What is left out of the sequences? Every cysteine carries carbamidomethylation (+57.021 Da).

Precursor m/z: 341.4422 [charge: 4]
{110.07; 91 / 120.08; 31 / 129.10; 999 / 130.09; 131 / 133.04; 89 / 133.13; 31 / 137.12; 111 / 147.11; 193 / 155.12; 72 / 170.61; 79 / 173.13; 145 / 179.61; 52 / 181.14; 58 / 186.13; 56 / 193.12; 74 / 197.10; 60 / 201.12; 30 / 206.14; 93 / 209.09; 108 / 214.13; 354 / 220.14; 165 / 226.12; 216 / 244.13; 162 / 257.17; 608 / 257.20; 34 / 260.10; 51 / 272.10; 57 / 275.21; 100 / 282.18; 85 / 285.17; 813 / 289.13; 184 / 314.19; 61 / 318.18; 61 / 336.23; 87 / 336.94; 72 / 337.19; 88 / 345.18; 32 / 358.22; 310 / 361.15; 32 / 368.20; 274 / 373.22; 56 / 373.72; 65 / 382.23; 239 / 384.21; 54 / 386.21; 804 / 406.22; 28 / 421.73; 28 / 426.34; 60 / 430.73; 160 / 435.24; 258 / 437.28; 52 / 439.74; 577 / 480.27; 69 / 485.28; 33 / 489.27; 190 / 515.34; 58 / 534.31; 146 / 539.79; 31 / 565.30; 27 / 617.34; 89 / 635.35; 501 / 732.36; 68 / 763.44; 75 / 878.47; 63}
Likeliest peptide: RGATVDKTVCKK, 99%
PTMs: only the fixed ones
Share of listed intensity explained: 82%
Cleavages seen: 10 of 11
Protein: Pre-mRNA-processing-splicing factor 8 (PRPF8, Q6P2Q9)
Protein positions: 763-774
Order taken from the database: R1-G2
Fragment matches:
y1-H2O 129.10
y1-NH3 130.09
C(cam) immonium 133.04
y1 147.11
internal TV-CO 173.13
a2 186.13
b2-NH3 197.10
internal TV 201.12
b2 214.13
internal DK 244.13
a3 257.17
y2-H2O 257.20
internal VC 260.10
y2 275.21
b3 285.17
internal CK 289.13
y5++ 318.18
p-H2O++++ 336.94
p-NH3++++ 337.19
internal DKT 345.18
a4 358.22
internal TVC 361.15
b4-H2O 368.20
y6-H2O++ 373.22
y6-NH3++ 373.72
y6++ 382.23
b4 386.21
b11+++ 406.22
y7-H2O++ 430.73
y3 435.24
y7++ 439.74
y8-H2O++ 480.27
b5 485.28
y8++ 489.27
y4 534.31
y9++ 539.79
y5-H2O 617.34
y5 635.35
y6 763.44
y7 878.47

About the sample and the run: Material from Homo sapiens was analysed. Sample conditions: extract: whole proteome; method: triplex SILAC (light/medium/heavy), basic reversed-phase fractionation, Q Exactive; silac mix: light lenalidomide 1 uM, medium lenalidomide 10 uM, heavy DMSO; fraction: 23. Proteolysis: trypsin. Fragmentation by HCD.